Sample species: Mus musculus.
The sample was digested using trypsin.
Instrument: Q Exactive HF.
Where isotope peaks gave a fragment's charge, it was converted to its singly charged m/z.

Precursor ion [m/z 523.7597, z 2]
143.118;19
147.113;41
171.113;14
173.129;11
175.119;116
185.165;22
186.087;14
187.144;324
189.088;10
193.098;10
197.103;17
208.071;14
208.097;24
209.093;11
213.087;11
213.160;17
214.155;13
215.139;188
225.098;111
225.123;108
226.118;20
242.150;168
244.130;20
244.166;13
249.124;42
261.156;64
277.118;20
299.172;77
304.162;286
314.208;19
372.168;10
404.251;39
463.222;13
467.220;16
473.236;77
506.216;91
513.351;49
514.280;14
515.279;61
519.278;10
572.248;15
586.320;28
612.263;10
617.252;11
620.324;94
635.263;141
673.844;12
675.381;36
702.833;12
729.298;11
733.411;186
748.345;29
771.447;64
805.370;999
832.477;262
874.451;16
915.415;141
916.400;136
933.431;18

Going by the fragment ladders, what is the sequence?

For precursor m/z 523.7597 and charge 2+: neutral mass 1045.505 Da.

Reading from the C-terminal end, the y series starts at water plus a proton (19.018):
y1 175.119: +156.101 = R
y2 304.162: +129.043 = E
y4 506.216: +202.054 = maybe D + S; order not shown
y5 635.263: +129.047 = E
y6 748.345: +113.082 = L/I
y7 805.370: +57.025 = G
y8 933.431: +128.061 = Q
The whole peptide (MH+) lies 113.08 above the last y ion, matching L/I

b-ion series, N-terminus onward, starting at 1.007 (a proton):
b2 242.150: +241.143 = maybe L/I + Q; order not shown
b3 299.172: +57.022 = G

That gives LQGLE[202.054]ER; these steps do not settle the rest. Leu and Ile weigh the same, so both are written L.

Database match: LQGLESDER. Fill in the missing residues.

Gap 202.054 -> SD (202.059)
Calculated mass 1045.504 Da; observed 1045.505 Da.

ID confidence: 99%
Fragment matches: internal GL-28 (143.118), internal GL (171.113), y(1) (175.119), internal QG (186.087), a(2) (214.155), b(2)-17 (225.123), b(2) (242.150), b(3) (299.172), y(2) (304.162), y(8)^2 (467.220), y(4) (506.216), y(5)-18 (617.252), y(5) (635.263), y(6) (748.345), y(7) (805.370), y(8)-18 (915.415), y(8)-17 (916.400), y(8) (933.431)